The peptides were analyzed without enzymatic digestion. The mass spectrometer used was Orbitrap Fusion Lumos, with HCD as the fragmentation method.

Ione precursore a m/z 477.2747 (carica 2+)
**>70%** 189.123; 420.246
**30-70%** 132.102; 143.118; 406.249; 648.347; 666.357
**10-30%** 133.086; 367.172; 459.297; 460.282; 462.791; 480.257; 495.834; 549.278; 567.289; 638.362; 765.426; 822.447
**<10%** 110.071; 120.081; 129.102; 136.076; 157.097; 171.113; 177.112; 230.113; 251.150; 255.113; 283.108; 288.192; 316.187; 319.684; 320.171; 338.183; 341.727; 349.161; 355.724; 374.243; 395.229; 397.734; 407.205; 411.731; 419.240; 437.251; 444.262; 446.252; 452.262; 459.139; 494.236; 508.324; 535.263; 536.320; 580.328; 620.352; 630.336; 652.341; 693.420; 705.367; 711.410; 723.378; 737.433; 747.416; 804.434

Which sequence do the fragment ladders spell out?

The neutral mass is 952.535 Da for the 2+ precursor at m/z 477.2747.

y series from the C-terminal end, starting value H2O + H+ (19.018):
y1 132.102: +113.084 = L/I
y2 189.123: +57.021 = G
y3 288.192: +99.069 = V
Remaining mass between the last y ion and MH+: 665.35 = residues left unassigned

Start at 1.007 (a proton) and follow the b series from the N-terminus:
b2 230.113: +229.106 = possibly Q + T (order not shown)
b3 367.172: +137.059 = H
b4 480.257: +113.085 = L/I
b5 567.289: +87.032 = S
b6 666.357: +99.068 = V
b7 765.426: +99.069 = V
b8 822.447: +57.021 = G
Step from the final b ion to the whole peptide (MH+ - H2O): 113.08 = L/I

Combined: [229.106 Da]HLSVVGL. These steps give only the mass of each gap. Leu and Ile weigh the same, so both are written L.

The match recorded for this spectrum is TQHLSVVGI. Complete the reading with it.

229.106: TQ, 229.106 by calculation
Total: 952.534 Da calculated, 952.535 Da from the precursor.

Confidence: near certain
Fragment assignments:
mz,ion
110.071,immonium H
129.102,internal VG-CO
132.102,y1
157.097,internal VG
171.113,y2-H2O
189.123,y2
230.113,b2
251.150,internal HL
288.192,y3
320.171,internal HLS-H2O
338.183,internal HLS
349.161,b3-H2O
367.172,b3
411.731,b8++
437.251,internal HLSV
452.262,a4
480.257,b4
549.278,b5-H2O
567.289,b5
638.362,a6
648.347,b6-H2O
666.357,b6
737.433,a7
747.416,b7-H2O
765.426,b7
804.434,b8-H2O
822.447,b8